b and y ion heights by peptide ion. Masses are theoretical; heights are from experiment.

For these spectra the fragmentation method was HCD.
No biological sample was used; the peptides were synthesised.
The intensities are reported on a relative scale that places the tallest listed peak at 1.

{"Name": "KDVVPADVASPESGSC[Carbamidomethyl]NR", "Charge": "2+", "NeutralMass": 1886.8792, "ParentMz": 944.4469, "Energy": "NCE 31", "masses": [175.119, 244.129, 343.198, 442.266, 539.319, 593.246, 610.356, 680.278, 723.818, 725.383, 773.352, 824.451, 895.488, 906.373, 982.520, 993.405, 1064.443, 1163.511, 1278.538, 1349.575, 1446.628, 1545.696], "heights": [0.02, 0.27, 0.26, 0.65, 0.02, 0.01, 0.04, 0.07, 0.11, 0.06, 0.03, 0.06, 0.03, 0.26, 0.04, 0.19, 0.20, 0.18, 0.08, 0.05, 1.00, 0.03], "ion": ["y1", "b2", "b3", "b4", "b5", "y5", "b6", "y6", "y14++", "b7", "y15++", "b8", "b9", "y8", "b10", "y9", "y10", "y11", "y12", "y13", "y14", "y15"]}

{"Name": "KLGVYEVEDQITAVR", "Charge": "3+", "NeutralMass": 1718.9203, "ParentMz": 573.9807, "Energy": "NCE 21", "masses": [175.119, 223.640, 242.186, 274.187, 280.182, 344.211, 345.224, 345.695, 395.229, 398.276, 401.725, 446.272, 459.750, 466.246, 515.780, 517.264, 559.356, 561.340, 581.293, 637.835, 661.833, 687.415, 688.359, 690.382, 789.451, 802.442, 918.493, 931.484, 1033.520, 1161.579], "heights": [0.06, 0.03, 0.01, 0.06, 0.07, 0.04, 0.17, 0.03, 0.03, 0.09, 0.08, 1.00, 0.06, 0.04, 0.03, 0.10, 0.39, 0.06, 0.24, 0.10, 0.02, 0.09, 0.04, 0.18, 0.17, 0.12, 0.11, 0.05, 0.06, 0.17], "ion": ["y1", "y4++", "b2", "y2", "y5++", "y6++", "y3", "b6++", "b7++", "b4", "y7++", "y4", "b8++", "y8++", "y9++", "b9++", "y5", "b5", "b10++", "b11++", "y11++", "y6", "b12++", "b6", "b7", "y7", "b8", "y8", "b9", "b10"]}

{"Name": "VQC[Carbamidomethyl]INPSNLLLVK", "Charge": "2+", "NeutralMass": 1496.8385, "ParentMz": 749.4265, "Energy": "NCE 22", "masses": [147.113, 228.134, 246.181, 359.265, 388.165, 472.349, 501.249, 585.433, 615.292, 635.863, 699.476, 699.892, 786.508, 883.561, 997.604, 1026.504, 1110.688, 1139.588, 1252.672, 1270.719, 1351.740], "heights": [0.13, 0.68, 0.12, 0.14, 0.72, 0.07, 0.27, 0.02, 0.37, 0.44, 0.02, 0.19, 0.04, 1.00, 0.87, 0.03, 0.36, 0.06, 0.05, 0.79, 0.06], "ion": ["y1", "b2", "y2", "y3", "b3", "y4", "b4", "y5", "b5", "y11++", "y6", "y12++", "y7", "y8", "y9", "b9", "y10", "b10", "b11", "y11", "b12"]}

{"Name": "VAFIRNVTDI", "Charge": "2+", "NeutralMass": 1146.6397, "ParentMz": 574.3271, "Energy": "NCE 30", "masses": [132.102, 171.113, 247.129, 318.181, 348.177, 351.208, 400.742, 431.265, 451.266, 489.274, 508.780, 587.366, 701.409, 717.389, 800.478, 830.473, 901.525, 977.541, 1016.552, 1048.579], "heights": [0.37, 0.68, 0.72, 0.21, 0.17, 0.03, 0.06, 0.02, 0.05, 0.04, 0.08, 0.08, 0.18, 0.33, 0.46, 0.40, 0.61, 1.00, 0.64, 0.37], "ion": ["y1", "b2", "y2", "b3", "y3", "b6++", "b7++", "b4", "b8++", "y8++", "b9++", "b5", "b6", "y6", "b7", "y7", "b8", "y8", "b9", "y9"]}

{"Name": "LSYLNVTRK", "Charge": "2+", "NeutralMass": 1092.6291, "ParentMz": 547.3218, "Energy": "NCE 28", "masses": [147.113, 201.123, 303.214, 309.190, 364.187, 365.732, 404.262, 447.264, 474.269, 477.271, 490.780, 503.330, 591.314, 617.373, 690.382, 730.457, 893.520, 947.531, 980.552], "heights": [0.05, 0.24, 0.05, 0.02, 0.26, 0.12, 0.22, 0.86, 0.02, 0.05, 0.72, 0.23, 0.03, 1.00, 0.02, 0.61, 0.42, 0.04, 0.29], "ion": ["y1", "b2", "y2", "y5++", "b3", "y6++", "y3", "y7++", "b8++", "b4", "y8++", "y4", "b5", "y5", "b6", "y6", "y7", "b8", "y8"]}

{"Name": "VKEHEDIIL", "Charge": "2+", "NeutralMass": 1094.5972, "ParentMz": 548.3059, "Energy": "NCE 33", "masses": [132.102, 228.171, 245.186, 357.213, 369.674, 426.217, 482.759, 494.272, 623.315, 738.342, 851.426, 964.510], "heights": [0.24, 0.02, 0.20, 0.01, 0.36, 0.50, 0.13, 0.05, 0.05, 0.37, 1.00, 0.16], "ion": ["y1", "b2", "y2", "b3", "b6++", "b7++", "b8++", "b4", "b5", "b6", "b7", "b8"]}